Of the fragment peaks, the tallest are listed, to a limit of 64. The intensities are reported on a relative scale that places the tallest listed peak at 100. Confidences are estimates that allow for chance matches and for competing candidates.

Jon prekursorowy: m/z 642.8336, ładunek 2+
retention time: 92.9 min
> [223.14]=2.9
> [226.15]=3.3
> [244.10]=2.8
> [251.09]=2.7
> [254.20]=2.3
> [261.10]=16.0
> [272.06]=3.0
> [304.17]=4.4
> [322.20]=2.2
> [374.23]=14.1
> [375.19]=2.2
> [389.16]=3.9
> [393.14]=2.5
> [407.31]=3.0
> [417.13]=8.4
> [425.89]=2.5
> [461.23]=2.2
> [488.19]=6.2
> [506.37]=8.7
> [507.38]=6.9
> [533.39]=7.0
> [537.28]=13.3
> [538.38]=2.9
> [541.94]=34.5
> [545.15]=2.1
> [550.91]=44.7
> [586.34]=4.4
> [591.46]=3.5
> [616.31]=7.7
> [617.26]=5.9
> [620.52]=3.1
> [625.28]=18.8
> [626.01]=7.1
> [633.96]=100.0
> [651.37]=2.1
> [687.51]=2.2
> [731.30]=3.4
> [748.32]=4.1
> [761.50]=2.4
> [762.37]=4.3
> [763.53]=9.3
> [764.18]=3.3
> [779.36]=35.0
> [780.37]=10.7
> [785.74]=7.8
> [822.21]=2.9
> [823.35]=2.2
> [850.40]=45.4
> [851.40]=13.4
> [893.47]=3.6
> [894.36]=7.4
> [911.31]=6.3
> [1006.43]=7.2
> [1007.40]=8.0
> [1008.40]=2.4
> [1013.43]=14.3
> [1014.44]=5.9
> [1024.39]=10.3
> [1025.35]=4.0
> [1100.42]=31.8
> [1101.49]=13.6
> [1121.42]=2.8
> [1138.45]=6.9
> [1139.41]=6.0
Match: LASYAQNYINK (confidence 99%)
PTMs: none
Precursor error: +1.3 ppm
Intensity explained: 82%
Order taken from the database: none
Fragment assignments: 254.20 = b(3)-H2O | 261.10 = y(2) | 272.06 = b(3) | 374.23 = y(3) | 375.19 = y(3) 13C | 417.13 = b(4)-H2O | 488.19 = b(5)-H2O | 506.37 = b(5) | 537.28 = y(4) | 538.38 = y(4) 13C | 541.94 = y(9)-H2O++ | 550.91 = y(9)++ | 586.34 = y(10)++ | 616.31 = b(6)-H2O | 633.96 = precursor-H2O++ | 651.37 = y(5) | 731.30 = b(7)-NH3 | 748.32 = b(7) | 762.37 = y(6)-NH3 | 779.36 = y(6) | 780.37 = y(6) 13C | 850.40 = y(7) | 851.40 = y(7) 13C | 893.47 = b(8)-H2O | 894.36 = b(8)-NH3 | 911.31 = b(8) | 1006.43 = b(9)-H2O | 1007.40 = b(9)-NH3 | 1008.40 = b(9)-NH3 13C | 1013.43 = y(8) | 1014.44 = y(8) 13C | 1024.39 = b(9) | 1025.35 = b(9) 13C | 1100.42 = y(9) | 1101.49 = y(9) 13C | 1121.42 = b(10)-NH3 | 1138.45 = b(10) | 1139.41 = b(10) 13C

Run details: Sample origin: Lathyrus oleraceus. The study compares root proteome responses of a highly symbiotically responsive pea genotype (k-8274) and a low-responsive genotype (k-3358) grown in non-sterile soil. Plants were left uninoculated, given mineral nitrogen, inoculated with rhizobia, or co-inoculated with rhizobia and arbuscular mycorrhizal fungi, and roots were harvested after four weeks. This deposit holds only a subset of runs (control and rhizobia plus AMF). The sample: strain: k-8274 (cv. Vendevil, highly responsive); material: root; treatment: Rhizobium leguminosarum bv. viciae RCAM 1026 + arbuscular mycorrhizal fungi; time: 4 weeks growth; medium: non-sterile soil. For digestion, trypsin was used. Acquisition details: instrument LTQ Orbitrap, fragmentation CID. Fragments were measured at unit resolution, so match them within 0.5 m/z.